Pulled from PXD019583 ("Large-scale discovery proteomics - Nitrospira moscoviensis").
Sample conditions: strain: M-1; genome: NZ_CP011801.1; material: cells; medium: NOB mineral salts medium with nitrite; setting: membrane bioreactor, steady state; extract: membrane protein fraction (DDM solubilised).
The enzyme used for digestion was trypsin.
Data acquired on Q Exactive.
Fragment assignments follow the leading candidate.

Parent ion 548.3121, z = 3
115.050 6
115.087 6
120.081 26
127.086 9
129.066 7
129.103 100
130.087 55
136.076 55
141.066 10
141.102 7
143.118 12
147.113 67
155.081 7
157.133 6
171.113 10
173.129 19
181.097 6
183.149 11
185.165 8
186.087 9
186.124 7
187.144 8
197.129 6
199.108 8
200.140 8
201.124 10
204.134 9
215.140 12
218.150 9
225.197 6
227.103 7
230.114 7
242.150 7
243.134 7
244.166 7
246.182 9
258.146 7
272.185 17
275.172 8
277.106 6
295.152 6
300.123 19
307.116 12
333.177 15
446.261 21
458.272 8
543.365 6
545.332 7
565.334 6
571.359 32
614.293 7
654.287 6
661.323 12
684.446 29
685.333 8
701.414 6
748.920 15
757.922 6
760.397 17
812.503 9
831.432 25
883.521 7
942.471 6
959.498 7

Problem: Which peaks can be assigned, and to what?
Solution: {"147.11": "y1 +K", "661.32": "y6", "760.40": "y7 +V", "831.43": "y8 +A", "959.50": "y9 +Q", "201.12": "b2 +TV", "458.27": "b4 +RT", "571.36": "b5 +I", "684.45": "b6 +L", "812.50": "b7 +Q", "883.52": "b8 +A", "748.92": "b14^2", "129.10": "y1-H2O", "130.09": "y1-NH3", "942.47": "y9-NH3", "173.13": "a2", "543.37": "a5"}

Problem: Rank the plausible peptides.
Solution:
  TVRTILQAVERGGDK (99%)

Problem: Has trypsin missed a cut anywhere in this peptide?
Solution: 2 found, after R3 and R11.

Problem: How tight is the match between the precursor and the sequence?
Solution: Compared with the calculated m/z (548.3127), the error amounts to -1.1 ppm.

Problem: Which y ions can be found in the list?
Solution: y1, y6, y7, y8 and y9.